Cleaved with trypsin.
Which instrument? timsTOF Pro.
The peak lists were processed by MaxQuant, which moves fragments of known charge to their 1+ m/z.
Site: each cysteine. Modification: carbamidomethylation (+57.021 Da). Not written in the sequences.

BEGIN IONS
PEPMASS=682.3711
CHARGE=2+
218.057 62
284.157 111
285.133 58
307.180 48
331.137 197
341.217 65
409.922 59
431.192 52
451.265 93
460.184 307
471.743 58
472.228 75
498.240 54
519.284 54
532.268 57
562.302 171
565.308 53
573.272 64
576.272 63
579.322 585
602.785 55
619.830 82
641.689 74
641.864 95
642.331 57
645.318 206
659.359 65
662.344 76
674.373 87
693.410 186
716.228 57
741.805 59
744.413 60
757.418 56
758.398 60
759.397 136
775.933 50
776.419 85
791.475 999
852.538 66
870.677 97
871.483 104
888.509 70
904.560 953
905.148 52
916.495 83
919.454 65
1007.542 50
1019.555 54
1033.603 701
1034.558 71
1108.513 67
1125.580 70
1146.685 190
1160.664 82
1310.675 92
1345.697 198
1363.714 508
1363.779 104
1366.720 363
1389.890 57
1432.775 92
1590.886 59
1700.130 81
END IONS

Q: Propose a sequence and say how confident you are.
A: GCLEIVLQYLR
Reliability: near certain

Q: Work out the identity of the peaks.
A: b(2) 218.06, b(3) 331.14, int(VLQ) 341.22, y(3) 451.27, b(4) 460.18, y(4)-NH3 562.30, b(5) 573.27, y(4) 579.32, y(6) 791.48, y(7) 904.56, y(8) 1033.60, y(9) 1146.69